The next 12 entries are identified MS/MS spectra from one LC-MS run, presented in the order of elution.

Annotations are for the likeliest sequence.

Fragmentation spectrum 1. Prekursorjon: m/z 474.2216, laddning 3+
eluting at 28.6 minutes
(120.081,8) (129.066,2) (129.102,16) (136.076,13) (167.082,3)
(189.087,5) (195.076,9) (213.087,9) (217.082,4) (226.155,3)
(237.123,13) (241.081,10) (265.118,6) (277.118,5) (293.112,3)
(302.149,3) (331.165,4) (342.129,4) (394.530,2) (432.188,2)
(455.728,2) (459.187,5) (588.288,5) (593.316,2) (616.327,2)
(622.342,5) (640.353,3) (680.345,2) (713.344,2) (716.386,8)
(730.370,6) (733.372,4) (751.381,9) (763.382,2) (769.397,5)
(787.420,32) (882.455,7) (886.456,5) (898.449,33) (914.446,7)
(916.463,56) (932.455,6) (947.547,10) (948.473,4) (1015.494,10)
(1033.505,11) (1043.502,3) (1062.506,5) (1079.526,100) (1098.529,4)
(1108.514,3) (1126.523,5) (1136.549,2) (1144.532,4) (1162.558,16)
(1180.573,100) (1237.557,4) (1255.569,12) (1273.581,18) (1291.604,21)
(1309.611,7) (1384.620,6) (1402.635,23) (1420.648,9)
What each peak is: {"y_3 +HEF": 432.188, "y_4 +R": 588.288, "y_5 +K": 716.386, "y_6 +A": 787.420, "y_7 +E": 916.463, "y_8 +Y": 1079.526, "y_9 +T": 1180.573, "y_10 +E": 1309.611, "b_2 +[Gln->pyro-Glu]-QE": 241.081, "b_3 +T": 342.129, "b_9": 1126.523, "b_10 +E": 1255.569, "y_2-H2O": 277.118, "y_7-H2O": 898.449, "y_8-NH3": 1062.506, "y_9-H2O": 1162.558, "y_10-H2O": 1291.604, "b_9-H2O": 1108.514, "b_10-H2O": 1237.557, "a_2": 213.087, "a_9": 1098.529, "p": 1420.648, "internal TY-CO": 237.123, "internal TY": 265.118, "internal YE": 293.112, "imm F": 120.081, "imm Y": 136.076}
Peptide: [Gln->pyro-Glu]-QETYEAKRHEF
Conf.: 99%
Modifications: cyclisation to pyroglutamate on the N-terminus; Explained intensity: 69%; Measured neutral mass: 1419.643 Da; Residues the ladder does not order: none

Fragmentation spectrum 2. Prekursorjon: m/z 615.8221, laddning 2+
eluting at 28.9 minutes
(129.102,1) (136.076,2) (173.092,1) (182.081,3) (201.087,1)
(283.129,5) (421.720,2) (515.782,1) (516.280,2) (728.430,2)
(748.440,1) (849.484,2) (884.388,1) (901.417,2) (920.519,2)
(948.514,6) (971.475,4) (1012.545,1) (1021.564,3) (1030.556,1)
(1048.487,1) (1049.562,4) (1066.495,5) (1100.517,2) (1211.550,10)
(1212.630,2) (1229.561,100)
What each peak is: {"y_1 +Y": 182.081, "y_2 +T": 283.129, "y_9": 1030.556, "y_9++": 515.782, "b_2 +AE": 201.087, "b_7": 728.430, "b_9 +GY": 948.514, "b_10 +T": 1049.562, "y_9-H2O": 1012.545, "b_10-H2O++": 516.280, "a_2": 173.092, "a_9": 920.519, "a_10": 1021.564, "imm Y": 136.076}
Peptide: AEKKASIGYTY
Conf.: 90%
Modifications: none; Explained intensity: 20%; Measured neutral mass: 1229.630 Da; Residues the ladder does not order: A1-E2, K3-I7, G8-Y9

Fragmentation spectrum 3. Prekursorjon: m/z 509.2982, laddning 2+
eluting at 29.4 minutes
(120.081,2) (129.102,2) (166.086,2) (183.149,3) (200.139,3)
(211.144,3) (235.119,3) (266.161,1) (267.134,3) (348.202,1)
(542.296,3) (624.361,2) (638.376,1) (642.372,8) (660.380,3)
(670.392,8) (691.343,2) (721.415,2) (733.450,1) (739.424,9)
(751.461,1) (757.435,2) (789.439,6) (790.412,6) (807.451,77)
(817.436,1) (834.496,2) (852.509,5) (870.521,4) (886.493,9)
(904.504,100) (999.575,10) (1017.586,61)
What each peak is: {"y_1 +F": 166.086, "y_2 +T": 267.134, "y_4 +KF": 542.296, "y_5 +K": 670.392, "y_6 +H": 807.451, "y_7 +P": 904.504, "b_2 +IP": 211.144, "b_3 +H": 348.202, "b_6 +KKF": 751.461, "b_7 +T": 852.509, "y_6-H2O": 789.439, "y_7-H2O": 886.493, "b_6-H2O": 733.450, "b_7-H2O": 834.496, "a_2": 183.149, "p": 1017.586, "internal PH": 235.119, "internal HK": 266.161, "internal PHKKF": 638.376, "internal PHKKFT": 739.424, "imm F": 120.081}
Peptide: IPHKKFTF
Conf.: 99%
Modifications: none; Explained intensity: 87%; Measured neutral mass: 1016.582 Da; Residues the ladder does not order: K5-F6

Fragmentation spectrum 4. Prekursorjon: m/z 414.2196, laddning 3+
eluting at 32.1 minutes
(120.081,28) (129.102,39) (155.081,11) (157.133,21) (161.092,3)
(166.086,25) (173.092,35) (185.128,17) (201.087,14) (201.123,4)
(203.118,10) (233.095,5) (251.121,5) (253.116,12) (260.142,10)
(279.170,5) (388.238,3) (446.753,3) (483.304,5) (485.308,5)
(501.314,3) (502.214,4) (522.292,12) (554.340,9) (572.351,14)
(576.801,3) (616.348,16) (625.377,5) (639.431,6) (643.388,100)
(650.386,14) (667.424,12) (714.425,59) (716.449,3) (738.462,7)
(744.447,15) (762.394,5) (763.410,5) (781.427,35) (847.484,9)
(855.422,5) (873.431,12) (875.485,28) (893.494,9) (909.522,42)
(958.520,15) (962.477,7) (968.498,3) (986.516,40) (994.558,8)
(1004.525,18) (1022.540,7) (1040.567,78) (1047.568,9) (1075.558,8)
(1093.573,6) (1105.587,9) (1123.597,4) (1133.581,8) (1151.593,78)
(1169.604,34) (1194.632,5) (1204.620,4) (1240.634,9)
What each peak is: {"y_1 +F": 166.086, "y_2 +L": 279.170, "y_4 +KD": 522.292, "y_5 +K": 650.386, "y_6 +M": 781.427, "y_7 +K": 909.522, "y_8 +M": 1040.567, "y_9 +E": 1169.604, "b_2 +AE": 201.087, "b_8": 962.477, "b_9 +L": 1075.558, "y_6-H2O": 763.410, "y_7-NH3++": 446.753, "y_9-H2O": 1151.593, "a_2": 173.092, "a_9": 1047.568, "p": 1240.634, "internal MK": 260.142, "internal KMK": 388.238, "internal KKDL": 485.308, "imm F": 120.081}
Peptide: AEMKMKKDLF
Conf.: 99%
Modifications: none; Explained intensity: 44%; Measured neutral mass: 1239.637 Da; Residues the ladder does not order: K7-D8

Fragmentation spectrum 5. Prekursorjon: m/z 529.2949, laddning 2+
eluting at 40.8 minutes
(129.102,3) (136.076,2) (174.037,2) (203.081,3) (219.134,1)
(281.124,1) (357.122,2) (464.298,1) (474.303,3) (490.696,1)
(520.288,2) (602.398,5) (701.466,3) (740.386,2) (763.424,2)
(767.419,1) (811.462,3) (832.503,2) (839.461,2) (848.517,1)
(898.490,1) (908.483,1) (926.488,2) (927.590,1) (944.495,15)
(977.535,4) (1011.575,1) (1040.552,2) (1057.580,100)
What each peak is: {"y_2 +SI": 219.134, "y_4 +RV": 474.303, "y_5 +K": 602.398, "y_6 +V": 701.466, "y_7 +M": 832.503, "b_3 +[Gln->pyro-Glu]-QNM": 357.122, "b_6 +VKR": 740.386, "b_7 +V": 839.461, "b_8 +S": 926.488, "b_8-H2O": 908.483, "a_7": 811.462, "a_8": 898.490, "p-H2O++": 520.288, "p": 1057.580}
Peptide: [Gln->pyro-Glu]-QNMVKRVSI
Conf.: 90%
Modifications: cyclisation to pyroglutamate on the N-terminus; Explained intensity: 76%; Measured neutral mass: 1056.575 Da; Residues the ladder does not order: Q1-N2

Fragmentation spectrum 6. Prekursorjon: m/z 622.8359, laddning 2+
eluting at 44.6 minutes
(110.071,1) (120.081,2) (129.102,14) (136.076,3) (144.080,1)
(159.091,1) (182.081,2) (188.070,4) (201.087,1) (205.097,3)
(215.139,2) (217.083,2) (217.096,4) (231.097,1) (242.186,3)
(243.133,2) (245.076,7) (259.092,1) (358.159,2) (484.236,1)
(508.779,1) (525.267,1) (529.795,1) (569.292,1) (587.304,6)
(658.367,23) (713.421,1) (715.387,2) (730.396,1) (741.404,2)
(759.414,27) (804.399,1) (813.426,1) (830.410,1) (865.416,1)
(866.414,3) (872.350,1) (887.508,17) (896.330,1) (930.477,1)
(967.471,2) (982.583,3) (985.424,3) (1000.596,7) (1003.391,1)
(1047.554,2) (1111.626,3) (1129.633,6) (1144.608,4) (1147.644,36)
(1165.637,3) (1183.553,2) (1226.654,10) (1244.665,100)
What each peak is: {"y_1 +W": 205.097, "y_5": 658.367, "y_6 +T": 759.414, "y_7 +K": 887.508, "y_8 +L": 1000.596, "y_9 +E": 1129.633, "b_2 +DE": 245.076, "b_3 +L": 358.159, "b_5 +KT": 587.304, "y_6-H2O": 741.404, "y_8-H2O": 982.583, "y_9-H2O": 1111.626, "b_5-H2O": 569.292, "a_2": 217.083, "p": 1244.665, "imm W": 159.091}
Peptide: DELKTPIRSW
Conf.: 99%
Modifications: none; Explained intensity: 63%; Measured neutral mass: 1243.657 Da; Residues the ladder does not order: P6-S9

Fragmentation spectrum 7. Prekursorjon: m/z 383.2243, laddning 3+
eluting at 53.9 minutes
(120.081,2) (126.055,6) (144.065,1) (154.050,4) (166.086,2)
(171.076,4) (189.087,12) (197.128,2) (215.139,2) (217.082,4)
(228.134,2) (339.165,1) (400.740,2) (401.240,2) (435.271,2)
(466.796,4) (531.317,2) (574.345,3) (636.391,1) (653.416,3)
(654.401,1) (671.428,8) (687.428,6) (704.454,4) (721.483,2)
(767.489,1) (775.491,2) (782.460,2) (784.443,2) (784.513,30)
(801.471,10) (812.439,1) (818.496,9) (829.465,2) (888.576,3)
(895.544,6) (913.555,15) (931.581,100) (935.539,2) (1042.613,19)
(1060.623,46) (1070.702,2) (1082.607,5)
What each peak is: {"y_1 +F": 166.086, "y_3 +RL": 435.271, "y_5 +LR": 704.454, "y_6 +N": 818.496, "y_7 +L": 931.581, "y_8 +E": 1060.623, "b_2 +SE": 217.082, "y_4-NH3": 574.345, "y_5-NH3": 687.428, "y_6-NH3": 801.471, "y_6-NH3++": 401.240, "y_8-H2O": 1042.613, "a_2": 189.087, "internal LN": 228.134, "imm F": 120.081}
Peptide: SELNLRRLF
Conf.: 99%
Modifications: none; Explained intensity: 66%; Measured neutral mass: 1146.651 Da; Residues the ladder does not order: L5-R6, R7-L8

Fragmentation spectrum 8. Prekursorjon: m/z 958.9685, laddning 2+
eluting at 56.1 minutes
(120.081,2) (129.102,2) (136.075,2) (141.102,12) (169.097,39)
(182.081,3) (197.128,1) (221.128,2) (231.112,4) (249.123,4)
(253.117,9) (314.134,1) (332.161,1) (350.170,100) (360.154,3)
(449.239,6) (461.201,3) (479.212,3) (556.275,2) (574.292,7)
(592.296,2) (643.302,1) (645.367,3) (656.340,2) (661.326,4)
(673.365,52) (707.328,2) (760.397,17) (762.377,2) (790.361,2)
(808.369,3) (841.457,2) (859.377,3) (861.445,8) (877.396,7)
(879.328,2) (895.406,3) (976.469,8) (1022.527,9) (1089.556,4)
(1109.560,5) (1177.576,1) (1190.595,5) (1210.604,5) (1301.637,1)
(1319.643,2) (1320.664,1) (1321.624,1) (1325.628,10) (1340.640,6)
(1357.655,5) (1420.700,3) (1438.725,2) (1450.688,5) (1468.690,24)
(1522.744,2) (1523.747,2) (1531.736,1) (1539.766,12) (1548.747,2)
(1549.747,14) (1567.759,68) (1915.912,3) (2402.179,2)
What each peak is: {"y_1 +Y": 182.081, "y_2 +A": 253.117, "y_3 +P": 350.170, "y_4 +V": 449.239, "y_9": 1022.527, "y_10 +S": 1109.560, "y_11 +T": 1210.604, "y_12 +D": 1325.628, "y_13 +L": 1438.725, "y_14 +T": 1539.766, "b_2 +FT": 249.123, "b_4 +ET": 479.212, "b_5 +L": 592.296, "b_6 +D": 707.328, "b_7 +T": 808.369, "b_8 +S": 895.406, "b_11 +PKG": 1177.576, "b_12 +Y": 1340.640, "b_13 +Q": 1468.690, "b_14 +V": 1567.759, "y_3-H2O": 332.161, "y_13-H2O": 1420.700, "y_14-NH3": 1522.744, "b_2-H2O": 231.112, "b_3-H2O": 360.154, "b_4-H2O": 461.201, "b_7-H2O": 790.361, "b_8-H2O": 877.396, "b_13-H2O": 1450.688, "b_14-H2O": 1549.747, "a_2": 221.128, "internal PA-CO": 141.102, "internal PA": 169.097, "internal VP": 197.128, "internal PKGYQ": 574.292, "internal PKGYQV": 673.365, "imm F": 120.081, "imm Y": 136.075, "y_14-NH3 13C": 1523.747}
Peptide: FTETLDTSPKGYQVPAY
Conf.: 99%
Modifications: none; Explained intensity: 84%; Measured neutral mass: 1915.922 Da; Residues the ladder does not order: F1-T2, P9-G11

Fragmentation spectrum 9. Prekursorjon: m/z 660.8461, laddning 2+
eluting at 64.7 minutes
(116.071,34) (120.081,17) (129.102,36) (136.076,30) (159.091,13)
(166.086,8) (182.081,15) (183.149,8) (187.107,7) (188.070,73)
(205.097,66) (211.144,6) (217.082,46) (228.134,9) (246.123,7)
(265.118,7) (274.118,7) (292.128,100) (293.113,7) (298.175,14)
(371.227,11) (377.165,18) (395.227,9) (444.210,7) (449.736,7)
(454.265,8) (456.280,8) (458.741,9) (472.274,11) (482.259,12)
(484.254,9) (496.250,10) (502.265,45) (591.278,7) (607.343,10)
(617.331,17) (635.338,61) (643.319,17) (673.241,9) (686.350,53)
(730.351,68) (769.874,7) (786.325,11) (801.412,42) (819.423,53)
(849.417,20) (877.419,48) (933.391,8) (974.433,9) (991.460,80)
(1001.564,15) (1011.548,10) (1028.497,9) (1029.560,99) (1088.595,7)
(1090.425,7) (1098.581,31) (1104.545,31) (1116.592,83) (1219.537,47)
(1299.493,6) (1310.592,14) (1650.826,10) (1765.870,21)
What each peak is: {"y_1 +W": 205.097, "y_2 +S": 292.128, "y_4 +PL": 502.265, "y_6 +PS": 686.350, "y_7 +Y": 849.417, "b_3 +KEI": 371.227, "b_4 +T": 472.274, "b_5 +Y": 635.338, "b_7 +PS": 819.423, "b_8++ +P": 458.741, "b_9 +L": 1029.560, "b_10 +S": 1116.592, "y_2-H2O": 274.118, "y_4-H2O": 484.254, "b_4-H2O": 454.265, "b_5-H2O": 617.331, "b_7-H2O": 801.412, "b_8-H2O++": 449.736, "b_9-H2O": 1011.548, "b_10-H2O": 1098.581, "a_5": 607.343, "a_9": 1001.564, "a_10": 1088.595, "internal PL-CO": 183.149, "internal PL": 211.144, "internal TY": 265.118, "internal SPL": 298.175, "internal PSPL": 395.227, "internal PSPLS": 482.259, "imm Y": 136.076, "imm W": 159.091}
Peptide: KEITYPSPLSW
Conf.: 99%
Modifications: none; Explained intensity: 55%; Measured neutral mass: 1319.678 Da; Residues the ladder does not order: K1-I3, P6-S7

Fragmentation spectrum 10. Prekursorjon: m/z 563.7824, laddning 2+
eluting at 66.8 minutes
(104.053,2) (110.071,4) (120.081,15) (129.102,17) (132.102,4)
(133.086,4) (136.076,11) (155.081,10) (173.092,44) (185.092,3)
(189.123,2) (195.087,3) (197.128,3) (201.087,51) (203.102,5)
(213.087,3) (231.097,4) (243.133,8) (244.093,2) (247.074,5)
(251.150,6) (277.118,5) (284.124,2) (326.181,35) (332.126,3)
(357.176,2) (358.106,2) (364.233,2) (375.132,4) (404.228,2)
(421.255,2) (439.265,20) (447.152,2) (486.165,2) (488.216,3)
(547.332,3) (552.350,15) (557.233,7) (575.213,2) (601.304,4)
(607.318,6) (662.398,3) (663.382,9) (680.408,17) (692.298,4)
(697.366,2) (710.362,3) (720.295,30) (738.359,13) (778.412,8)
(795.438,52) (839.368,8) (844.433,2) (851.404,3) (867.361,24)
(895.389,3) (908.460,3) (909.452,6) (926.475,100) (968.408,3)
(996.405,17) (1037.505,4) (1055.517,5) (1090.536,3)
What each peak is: {"y_1 +L": 132.102, "y_2 +G": 189.123, "y_3 +H": 326.181, "y_4 +L": 439.265, "y_5 +I": 552.350, "y_6 +Q": 680.408, "y_7 +D": 795.438, "y_8 +M": 926.475, "y_9 +E": 1055.517, "b_2 +AE": 201.087, "b_3 +M": 332.126, "b_4 +D": 447.152, "b_5 +Q": 575.213, "y_4-H2O": 421.255, "y_6-NH3": 663.382, "y_7-NH3": 778.412, "y_8-H2O": 908.460, "y_8-NH3": 909.452, "y_9-H2O": 1037.505, "a_2": 173.092, "internal HG": 195.087, "internal DQ": 244.093, "internal MD": 247.074, "internal LH": 251.150, "internal DQI": 357.176, "internal ILH": 364.233, "internal MDQ": 375.132, "internal MDQI": 488.216, "imm M": 104.053, "imm H": 110.071}
Peptide: AEMDQILHGL
Conf.: 99%
Modifications: none; Explained intensity: 64%; Measured neutral mass: 1125.550 Da; Residues the ladder does not order: none

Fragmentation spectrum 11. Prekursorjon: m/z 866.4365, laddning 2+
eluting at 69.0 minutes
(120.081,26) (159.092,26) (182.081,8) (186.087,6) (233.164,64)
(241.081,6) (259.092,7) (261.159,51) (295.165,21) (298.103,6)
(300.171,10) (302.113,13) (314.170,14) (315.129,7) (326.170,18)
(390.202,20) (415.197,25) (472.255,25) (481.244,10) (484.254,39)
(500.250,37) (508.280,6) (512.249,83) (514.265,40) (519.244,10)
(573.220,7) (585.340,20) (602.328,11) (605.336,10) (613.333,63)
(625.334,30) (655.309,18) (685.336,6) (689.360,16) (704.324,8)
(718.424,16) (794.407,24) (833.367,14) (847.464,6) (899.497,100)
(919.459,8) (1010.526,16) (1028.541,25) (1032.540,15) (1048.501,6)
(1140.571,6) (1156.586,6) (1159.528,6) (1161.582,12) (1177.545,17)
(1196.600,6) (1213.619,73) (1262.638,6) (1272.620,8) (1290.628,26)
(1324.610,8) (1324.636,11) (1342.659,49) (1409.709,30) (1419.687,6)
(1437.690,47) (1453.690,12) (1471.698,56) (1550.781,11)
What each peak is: {"y_1 +Y": 182.081, "y_2 +L": 295.165, "y_5 +HGL": 602.328, "y_6 +S": 689.360, "y_8 +PL": 899.497, "y_9 +E": 1028.541, "y_11 +GQ": 1213.619, "y_12 +E": 1342.659, "y_13 +E": 1471.698, "b_2 +FL": 261.159, "b_3 +E": 390.202, "b_4 +E": 519.244, "b_6 +GQ": 704.324, "b_7 +E": 833.367, "b_12": 1324.610, "b_13 +L": 1437.690, "b_14 +L": 1550.781, "y_9-H2O": 1010.526, "y_11-NH3": 1196.600, "y_13-H2O": 1453.690, "b_13-H2O": 1419.687, "a_2": 233.164, "a_13": 1409.709, "internal GQ": 186.087, "internal EE-H2O": 241.081, "internal EE": 259.092, "internal EGQ": 315.129, "internal PLSHGL": 605.336, "imm F": 120.081}
Peptide: FLEEGQEPLSHGLLY
Conf.: 99%
Modifications: none; Explained intensity: 52%; Measured neutral mass: 1730.858 Da; Residues the ladder does not order: F1-L2, G5-Q6, P8-L9, H11-G12

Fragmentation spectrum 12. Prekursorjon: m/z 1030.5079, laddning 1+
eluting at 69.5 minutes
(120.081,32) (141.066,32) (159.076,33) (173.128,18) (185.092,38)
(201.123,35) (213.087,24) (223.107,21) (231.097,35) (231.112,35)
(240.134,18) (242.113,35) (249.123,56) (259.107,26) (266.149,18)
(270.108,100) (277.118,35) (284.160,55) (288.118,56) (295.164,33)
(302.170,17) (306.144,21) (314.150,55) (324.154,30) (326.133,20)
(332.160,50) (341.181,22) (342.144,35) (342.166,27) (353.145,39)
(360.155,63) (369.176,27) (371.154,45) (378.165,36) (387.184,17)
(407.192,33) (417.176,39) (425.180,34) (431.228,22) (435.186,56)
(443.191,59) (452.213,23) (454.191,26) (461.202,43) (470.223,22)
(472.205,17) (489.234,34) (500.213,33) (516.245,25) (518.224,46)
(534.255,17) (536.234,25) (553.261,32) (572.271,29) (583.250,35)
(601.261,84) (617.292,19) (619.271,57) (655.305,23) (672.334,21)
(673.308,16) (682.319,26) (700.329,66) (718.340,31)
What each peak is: {"y_2 +LY": 295.164, "b_2 +GT": 159.076, "b_3 +E": 288.118, "b_4 +F": 435.186, "b_5 +T": 536.234, "b_4-H2O": 417.176, "b_5-H2O": 518.224, "b_6-H2O": 619.271, "b_7-H2O": 718.340, "a_4": 407.192, "imm F": 120.081}
Peptide: GTEFTTVLY
Conf.: 99%
Modifications: none; Explained intensity: 20%; Measured neutral mass: 1029.501 Da; Residues the ladder does not order: G1-T2, T6-V7, L8-Y9

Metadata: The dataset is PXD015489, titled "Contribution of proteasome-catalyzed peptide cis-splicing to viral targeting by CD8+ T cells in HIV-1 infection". The sample was obtained from Homo sapiens. The study asks whether proteasome-catalyzed peptide cis-splicing generates HLA class I-bound HIV-1 epitopes on infected cells. HLA-I peptides were immunoprecipitated from HIV-1-infected and uninfected human cell lines (C8166 T cells and CD4.221 single HLA allele transfectants) and sequenced de novo by LC-MS/MS to find spliced viral peptides. Cells lysed, HLA-I complexes immunoprecipitated with W6/32, peptides acid-eluted, RP-HPLC fractionated (odd/even pools without beta2-microglobulin), label-free LC-MS/MS on Orbitrap Fusion Lumos with de novo sequencing. Experimental condition: strain: C8166; material: T cell line cells; treatment: uninfected; extract: HLA class I-bound peptides (W6/32 immunoprecipitation). Enzyme: none (no digestion step). Acquisition instrument: Orbitrap Fusion Lumos.